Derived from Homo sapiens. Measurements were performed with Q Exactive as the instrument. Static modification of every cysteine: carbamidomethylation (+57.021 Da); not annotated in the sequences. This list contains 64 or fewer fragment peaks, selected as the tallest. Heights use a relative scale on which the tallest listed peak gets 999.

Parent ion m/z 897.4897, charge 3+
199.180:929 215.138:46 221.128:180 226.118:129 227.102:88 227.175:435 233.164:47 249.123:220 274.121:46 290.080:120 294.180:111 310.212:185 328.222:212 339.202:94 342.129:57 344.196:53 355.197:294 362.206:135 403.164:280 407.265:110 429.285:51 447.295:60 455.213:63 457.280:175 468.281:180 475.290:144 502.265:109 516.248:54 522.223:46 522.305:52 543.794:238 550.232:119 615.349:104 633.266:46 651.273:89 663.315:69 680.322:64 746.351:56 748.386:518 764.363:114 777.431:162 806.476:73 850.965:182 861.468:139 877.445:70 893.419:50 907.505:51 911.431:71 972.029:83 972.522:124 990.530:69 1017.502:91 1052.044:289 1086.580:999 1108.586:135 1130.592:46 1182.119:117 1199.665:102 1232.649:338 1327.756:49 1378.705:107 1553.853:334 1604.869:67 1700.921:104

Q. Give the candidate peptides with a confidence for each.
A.
#1 LITFICEIFPEKIPQLPEDLFK: confident

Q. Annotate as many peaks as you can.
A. y(2) at 294.180, y(3) at 407.265, y(7) at 861.468, y(9) at 1086.580, y(9)²⁺ at 543.794, y(10) at 1199.665, y(11) at 1327.756, y(13) at 1553.853, y(13)²⁺ at 777.431, y(14) at 1700.921, y(14)²⁺ at 850.965, y(15)²⁺ at 907.505, y(17)²⁺ at 1052.044, y(18)²⁺ at 1108.586, y(19)²⁺ at 1182.119, y(20)²⁺ at 1232.649, b(2) at 227.175, b(3) at 328.222, b(4) at 475.290, b(7) at 877.445, b(8) at 990.530, b(13) at 1604.869, b(16)²⁺ at 972.029, b(3)-H2O at 310.212, b(4)-H2O at 457.280, b(8)-H2O at 972.522, a(2) at 199.180, a(4) at 447.295, IT internal at 215.138, TF-CO internal at 221.128, PQ internal at 226.118, PE internal at 227.102, TF internal at 249.123, IC internal at 274.121, CE internal at 290.080, IPQ internal at 339.202, PED internal at 342.129, ITF-H2O internal at 344.196, PEK internal at 355.197, ITF internal at 362.206, ICE internal at 403.164, LPED internal at 455.213, PEKI internal at 468.281, FPEK internal at 502.265, ICEI internal at 516.248, FICE internal at 550.232, PQLPED internal at 680.322